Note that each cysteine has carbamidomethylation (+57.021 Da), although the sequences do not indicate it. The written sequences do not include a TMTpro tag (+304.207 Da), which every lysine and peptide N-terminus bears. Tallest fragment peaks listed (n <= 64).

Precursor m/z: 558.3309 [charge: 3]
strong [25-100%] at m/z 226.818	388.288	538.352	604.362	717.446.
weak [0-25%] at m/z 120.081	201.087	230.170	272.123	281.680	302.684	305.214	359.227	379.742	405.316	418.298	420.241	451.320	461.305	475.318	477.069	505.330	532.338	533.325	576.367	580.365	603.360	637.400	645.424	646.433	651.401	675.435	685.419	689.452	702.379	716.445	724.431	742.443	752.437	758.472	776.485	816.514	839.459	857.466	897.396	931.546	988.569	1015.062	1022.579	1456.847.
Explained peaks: y2 = 538.352, y3 = 685.419, y4 = 742.443, y5 = 857.466, b1 = 420.241, b2 = 533.325, b3 = 604.362, b4 = 717.446, b5 = 816.514, b6 = 931.546, b7 = 988.569, y4-H2O = 724.431, y5-H2O = 839.459, a2 = 505.330, a3 = 576.367, a4 = 689.452, internal VDG = 272.123, internal GFK = 637.400, imm F = 120.081, tag ion = 305.214
Suggested sequence: DIALVDGFKS, very strong
PTMs: only the fixed ones
Calculated monoisotopic mass: 1671.9693 Da
Error: +1.0 ppm
Cleavages seen: 8 of 9
Protein: DNA polymerase III polC-type (polC, Q6ML77)
Position in protein: 286-295
Taxon: Bdellovibrio bacteriovorus
Order not shown by the fragments: K9-S10

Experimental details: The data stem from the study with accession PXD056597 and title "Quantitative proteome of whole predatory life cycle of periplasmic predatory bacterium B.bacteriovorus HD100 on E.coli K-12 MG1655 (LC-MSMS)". The sample under study is from Bdellovibrio bacteriovorus HD100. The sample: strain: HD100 and K-12 MG1655; material: cell pellet; genotype: wild type; medium: Ca/HEPES buffer. Peptides were produced with trypsin as the protease. Mass spectrometer: Orbitrap Fusion Lumos.